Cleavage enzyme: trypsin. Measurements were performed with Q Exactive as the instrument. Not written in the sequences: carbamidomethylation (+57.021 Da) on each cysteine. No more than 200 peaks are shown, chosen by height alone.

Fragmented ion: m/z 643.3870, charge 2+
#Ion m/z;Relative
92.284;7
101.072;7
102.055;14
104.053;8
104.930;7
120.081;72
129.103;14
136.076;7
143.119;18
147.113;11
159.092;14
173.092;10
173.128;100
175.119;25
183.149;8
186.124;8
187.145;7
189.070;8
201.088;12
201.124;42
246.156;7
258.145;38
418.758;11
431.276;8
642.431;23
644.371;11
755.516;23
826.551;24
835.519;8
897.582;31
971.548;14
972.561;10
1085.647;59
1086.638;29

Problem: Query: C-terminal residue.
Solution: Arginine (R).

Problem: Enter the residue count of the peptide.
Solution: 13 residues in total.

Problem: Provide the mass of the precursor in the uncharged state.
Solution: The m/z less the proton mass (1.00728), all multiplied by 2, is 1284.759 Da.

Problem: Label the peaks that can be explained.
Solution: Imm-M = 104.053, a2 = 173.128, y1 = 175.119, int. GM = 189.070, b2 = 201.124, b3 = 258.145, y7 = 755.516, y8 = 826.551, y9 = 897.582, y11 = 1085.647

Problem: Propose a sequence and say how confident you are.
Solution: TVGMAALALVALR (99%)

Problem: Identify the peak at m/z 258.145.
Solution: The signal at m/z 258.145 is annotated b3: the first 3 residues (TVG), charge 1+.

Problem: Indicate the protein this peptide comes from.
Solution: Cytochrome B561 (Pden_1745, A1B2U8), residues 58 to 70.